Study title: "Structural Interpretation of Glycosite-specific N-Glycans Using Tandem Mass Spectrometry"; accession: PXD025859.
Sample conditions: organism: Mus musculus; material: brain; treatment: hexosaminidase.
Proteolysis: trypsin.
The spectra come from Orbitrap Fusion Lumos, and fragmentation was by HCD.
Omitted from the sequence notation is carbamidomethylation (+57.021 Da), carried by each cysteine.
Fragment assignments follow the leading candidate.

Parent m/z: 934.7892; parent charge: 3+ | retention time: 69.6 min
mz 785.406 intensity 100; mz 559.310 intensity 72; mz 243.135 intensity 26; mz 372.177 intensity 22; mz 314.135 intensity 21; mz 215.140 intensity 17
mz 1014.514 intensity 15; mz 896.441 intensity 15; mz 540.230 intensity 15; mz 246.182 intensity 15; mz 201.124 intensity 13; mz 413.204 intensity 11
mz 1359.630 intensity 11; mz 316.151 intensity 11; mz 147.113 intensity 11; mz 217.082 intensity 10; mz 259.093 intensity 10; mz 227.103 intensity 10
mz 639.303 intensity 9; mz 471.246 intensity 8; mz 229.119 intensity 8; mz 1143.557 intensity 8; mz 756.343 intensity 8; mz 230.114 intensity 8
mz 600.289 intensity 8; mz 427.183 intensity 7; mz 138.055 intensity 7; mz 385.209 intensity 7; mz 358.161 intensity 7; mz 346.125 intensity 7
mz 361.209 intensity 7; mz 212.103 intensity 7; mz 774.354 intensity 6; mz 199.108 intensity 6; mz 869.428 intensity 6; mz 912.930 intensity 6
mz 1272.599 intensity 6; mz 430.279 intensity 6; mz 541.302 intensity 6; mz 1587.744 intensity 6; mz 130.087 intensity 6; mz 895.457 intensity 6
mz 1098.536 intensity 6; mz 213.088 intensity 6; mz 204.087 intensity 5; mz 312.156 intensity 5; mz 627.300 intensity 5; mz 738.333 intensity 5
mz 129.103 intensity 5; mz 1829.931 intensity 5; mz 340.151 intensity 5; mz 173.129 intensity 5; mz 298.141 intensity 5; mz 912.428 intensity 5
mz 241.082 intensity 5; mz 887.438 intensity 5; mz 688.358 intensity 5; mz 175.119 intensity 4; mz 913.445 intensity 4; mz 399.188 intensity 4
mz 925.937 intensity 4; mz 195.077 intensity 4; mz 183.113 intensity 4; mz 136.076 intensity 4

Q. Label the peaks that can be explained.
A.
y1 147.113
y2 246.182
y3 361.209
y5 559.310
y6 688.358
y7 785.406
y9 1014.514
y10 1143.557
y11 1272.599
y12 1359.630
y14 1587.744
b2 243.135
b3 372.177
b4 471.246
b5 600.289
b7 774.354
b8 887.438
y1-H2O 129.103
y1-NH3 130.087
y5-H2O 541.302
y8-H2O 895.457
y8-NH3 896.441
b7-H2O 756.343
b8-H2O 869.428
b10-H2O 1098.536
a2 215.140
internal SL-CO 173.129
internal SL-H2O 183.113
internal PT 199.108
internal SL 201.124
internal QT-H2O 212.103
internal ES 217.082
internal PE 227.103
internal EV 229.119
internal QT 230.114
internal EE-H2O 241.082
internal EE 259.093
internal VES-H2O 298.141
internal PTD 314.135
internal VES 316.151
internal EEV-H2O 340.151
internal SEE 346.125
internal EEV 358.161
internal PTDV 413.204
internal PEPTD 540.230
internal PEPTDV 639.303

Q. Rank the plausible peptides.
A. {"LEEVESSLQTVDLSEETQPEPTDVK": "near certain, 99%"}

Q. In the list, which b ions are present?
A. b2, b3, b4, b5, b7 and b8.

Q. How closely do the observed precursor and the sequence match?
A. The calculated m/z comes out at 934.7853, for an error of +4.1 ppm.